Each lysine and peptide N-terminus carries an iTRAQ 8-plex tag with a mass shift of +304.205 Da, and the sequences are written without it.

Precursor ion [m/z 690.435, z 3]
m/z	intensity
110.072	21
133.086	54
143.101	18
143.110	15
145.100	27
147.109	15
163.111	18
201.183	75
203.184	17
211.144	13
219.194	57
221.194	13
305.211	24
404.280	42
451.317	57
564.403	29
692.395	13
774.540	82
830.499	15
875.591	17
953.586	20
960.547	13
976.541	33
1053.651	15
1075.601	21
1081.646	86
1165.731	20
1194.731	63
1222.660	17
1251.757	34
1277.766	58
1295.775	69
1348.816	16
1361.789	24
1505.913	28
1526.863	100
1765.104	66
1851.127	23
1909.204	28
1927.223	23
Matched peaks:
451.317,y1
564.403,y2
774.540,y4
875.591,y5
953.586,b3
1081.646,b4
1194.731,b5
1295.775,b6
1505.913,b8
1277.766,b6-H2O
1053.651,a4
305.211,tag ion
Sequences that fit:
  SKEQLTPLIK, firm, 99%
Chemical formula: C73[13C]21H165N22[15N]3O25 | Theoretical neutral mass: 2068.3024 Da | Explained intensity: 40% | Organism: Homo sapiens | Observed mass: 2068.283 Da | Order not fixed by the main ion series: S1-E3, P7-L8

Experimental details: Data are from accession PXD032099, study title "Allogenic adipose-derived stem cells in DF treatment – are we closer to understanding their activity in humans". The sample was prepared from Homo sapiens. Conditions of this sample: material: wound scraping; clinical group: neuropathic diabetic foot ulcer. Proteins were subjected to digestion with trypsin. MS instrument: Q Exactive. Fragment m/z values are singly charged equivalents where a charge could be assigned, and as recorded otherwise.